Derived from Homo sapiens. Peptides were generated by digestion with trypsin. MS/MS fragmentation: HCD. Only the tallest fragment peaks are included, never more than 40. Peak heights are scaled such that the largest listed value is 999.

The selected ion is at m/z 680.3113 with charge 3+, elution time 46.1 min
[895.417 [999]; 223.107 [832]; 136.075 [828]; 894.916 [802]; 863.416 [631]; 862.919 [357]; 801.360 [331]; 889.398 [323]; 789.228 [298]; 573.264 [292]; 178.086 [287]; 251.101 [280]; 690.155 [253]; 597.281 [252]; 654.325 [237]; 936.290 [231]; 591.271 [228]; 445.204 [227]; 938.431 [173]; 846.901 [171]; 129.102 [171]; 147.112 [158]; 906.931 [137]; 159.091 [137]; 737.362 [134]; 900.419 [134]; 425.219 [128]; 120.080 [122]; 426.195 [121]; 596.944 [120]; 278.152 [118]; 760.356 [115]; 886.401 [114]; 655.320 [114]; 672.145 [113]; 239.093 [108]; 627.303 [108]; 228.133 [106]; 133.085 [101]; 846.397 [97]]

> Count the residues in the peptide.
16 residues.

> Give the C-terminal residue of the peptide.
Residue: lysine (K).

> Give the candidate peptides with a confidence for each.
  YSPFRTEEEVM[Oxidation]TQFMK | secure

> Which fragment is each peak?
immonium F (120.080), y1-H2O (129.102), immonium Y (136.075), y1 (147.112), a2 (223.107), b2 (251.101), y2 (278.152), y3 (425.219), y14(3+) (596.944), y14(3+) 13C (597.281), y5 (654.325), y6-CH4SO (737.362), int PFRTEE (760.356), y6 (801.360), y14-CH4SO(2+) (862.919), y14-CH4SO(2+) 13C (863.416), y14-NH3(2+) (886.401), y14(2+) (894.916), y14(2+) 13C (895.417), y15(2+) (938.431)